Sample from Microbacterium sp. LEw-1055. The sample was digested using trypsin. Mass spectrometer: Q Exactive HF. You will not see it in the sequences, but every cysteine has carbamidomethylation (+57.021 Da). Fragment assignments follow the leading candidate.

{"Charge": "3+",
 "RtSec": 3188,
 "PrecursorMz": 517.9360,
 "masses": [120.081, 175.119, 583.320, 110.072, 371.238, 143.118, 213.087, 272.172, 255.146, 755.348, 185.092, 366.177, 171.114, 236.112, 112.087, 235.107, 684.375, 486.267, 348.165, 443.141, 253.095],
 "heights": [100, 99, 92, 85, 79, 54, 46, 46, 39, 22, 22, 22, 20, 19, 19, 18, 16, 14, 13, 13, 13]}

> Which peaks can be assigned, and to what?
y1 at 175.119 | y2 at 272.172 | y3 at 371.238 | y4 at 486.267 | y5 at 583.320 | b3 at 366.177 | b6 at 755.348 | y2-NH3 at 255.146 | b3-H2O at 348.165 | internal PD-CO at 185.092 | internal PD at 213.087 | internal DH at 253.095 | immonium H at 110.072 | immonium R-NH3 at 112.087 | immonium F at 120.081

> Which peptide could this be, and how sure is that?
LDHFNQITPDVPR (confident, 99%)